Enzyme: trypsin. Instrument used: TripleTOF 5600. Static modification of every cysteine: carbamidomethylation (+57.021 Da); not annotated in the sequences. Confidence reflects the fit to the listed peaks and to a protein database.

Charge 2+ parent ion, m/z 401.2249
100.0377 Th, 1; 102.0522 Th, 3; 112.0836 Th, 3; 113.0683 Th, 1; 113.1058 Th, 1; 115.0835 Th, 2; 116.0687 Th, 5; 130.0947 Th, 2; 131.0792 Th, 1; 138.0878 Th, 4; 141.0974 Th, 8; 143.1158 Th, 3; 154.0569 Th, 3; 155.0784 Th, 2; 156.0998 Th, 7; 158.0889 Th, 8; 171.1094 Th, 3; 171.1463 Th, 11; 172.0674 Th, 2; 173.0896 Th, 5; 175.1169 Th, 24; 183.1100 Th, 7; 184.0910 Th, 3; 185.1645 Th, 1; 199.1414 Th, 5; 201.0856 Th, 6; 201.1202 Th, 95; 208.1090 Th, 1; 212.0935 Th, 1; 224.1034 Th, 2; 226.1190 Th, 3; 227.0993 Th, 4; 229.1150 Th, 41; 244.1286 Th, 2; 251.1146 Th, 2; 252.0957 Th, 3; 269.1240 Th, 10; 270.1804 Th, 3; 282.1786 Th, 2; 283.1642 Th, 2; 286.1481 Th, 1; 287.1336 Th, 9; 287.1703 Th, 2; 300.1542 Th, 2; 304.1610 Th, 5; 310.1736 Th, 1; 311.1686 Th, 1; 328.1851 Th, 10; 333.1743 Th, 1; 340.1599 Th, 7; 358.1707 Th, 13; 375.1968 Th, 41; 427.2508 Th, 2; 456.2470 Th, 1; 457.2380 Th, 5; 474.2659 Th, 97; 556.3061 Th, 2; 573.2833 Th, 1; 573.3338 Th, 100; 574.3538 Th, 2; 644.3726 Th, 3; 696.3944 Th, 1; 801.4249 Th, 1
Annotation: int. AE-CO = 173.0896; y(1) = 175.1169; int. VV = 199.1414; int. AE = 201.0856; a(2) = 201.1202; b(2) = 229.1150; int. VVA = 270.1804; y(2)-H2O = 286.1481; y(2)-NH3 = 287.1336; y(5) 2+ = 287.1703; int. VAE = 300.1542; y(2) = 304.1610; b(3)-H2O = 310.1736; b(3) = 328.1851; y(3)-NH3 = 358.1707; y(3) = 375.1968; b(4) = 427.2508; y(4)-NH3 = 457.2380; y(4) = 474.2659; y(5)-NH3 = 556.3061; y(5) = 573.3338
Likeliest peptide: DLVVAER [confident]
PTMs: none
Formula: C34H60N10O12
Matched intensity: 78%
Bond coverage: 5 of 6
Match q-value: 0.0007
Measured neutral mass: 800.435 Da